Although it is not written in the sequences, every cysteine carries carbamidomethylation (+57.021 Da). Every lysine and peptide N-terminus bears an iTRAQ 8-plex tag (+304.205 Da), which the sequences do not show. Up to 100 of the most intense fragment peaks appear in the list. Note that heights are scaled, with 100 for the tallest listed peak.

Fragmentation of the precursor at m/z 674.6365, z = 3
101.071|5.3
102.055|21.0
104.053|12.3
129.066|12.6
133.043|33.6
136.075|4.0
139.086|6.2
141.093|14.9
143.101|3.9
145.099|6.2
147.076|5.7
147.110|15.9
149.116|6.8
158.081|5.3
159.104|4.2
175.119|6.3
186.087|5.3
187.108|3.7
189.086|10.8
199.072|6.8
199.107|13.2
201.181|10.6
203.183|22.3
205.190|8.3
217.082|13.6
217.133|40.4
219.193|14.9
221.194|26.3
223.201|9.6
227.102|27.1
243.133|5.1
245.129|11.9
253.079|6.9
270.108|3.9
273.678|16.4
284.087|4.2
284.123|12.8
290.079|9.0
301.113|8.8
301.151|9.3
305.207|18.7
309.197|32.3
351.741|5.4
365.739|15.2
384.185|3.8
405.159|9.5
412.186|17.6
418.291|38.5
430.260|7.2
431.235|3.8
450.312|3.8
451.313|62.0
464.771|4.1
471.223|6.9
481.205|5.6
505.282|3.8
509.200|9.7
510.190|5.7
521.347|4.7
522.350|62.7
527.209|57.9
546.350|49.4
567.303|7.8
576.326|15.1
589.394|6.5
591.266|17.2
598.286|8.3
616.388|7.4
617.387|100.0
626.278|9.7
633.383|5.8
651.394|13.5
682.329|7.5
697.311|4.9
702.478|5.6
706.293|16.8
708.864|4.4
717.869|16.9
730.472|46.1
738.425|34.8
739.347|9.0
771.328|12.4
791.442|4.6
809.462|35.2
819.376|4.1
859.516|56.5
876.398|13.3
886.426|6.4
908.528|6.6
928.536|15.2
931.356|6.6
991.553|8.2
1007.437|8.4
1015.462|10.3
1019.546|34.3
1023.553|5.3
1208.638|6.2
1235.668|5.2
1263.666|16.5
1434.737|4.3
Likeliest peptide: FDN[+0.9840]GFEMGLDCANAR
Probability: 90%
Close rivals: nothing close
Chemical formula: C78[13C]7H128N23[15N]O29S2; Protein match: Lipocalin/cytosolic fatty-acid binding domain-containing protein (C7M84_008704, A0A3R7QN91); Position in protein: 55-69; Neutral mass: 2020.888 Da; Order not fixed by the main ion series: F1-D2, A12-A14
Interpreted peaks:
- 175.12: y_1
- 431.24: y_4
- 591.27: y_5
- 706.29: y_6
- 819.38: y_7
- 876.40: y_8
- 1007.44: y_9
- 567.30: b_2
- 682.33: b_3
- 739.35: b_4
- 886.43: b_5
- 1015.46: b_6
- 102.06: imm. E
- 104.05: imm. M
- 133.04: imm. C(cam)

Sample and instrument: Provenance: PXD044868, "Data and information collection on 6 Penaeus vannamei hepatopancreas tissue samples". The sample was taken from Penaeus vannamei. Sample details: material: hepatopancreas; treatment: white spot syndrome virus infection; time: 12 h post infection. The peptides come from proteins digested with trypsin. Data acquired on Q Exactive HF.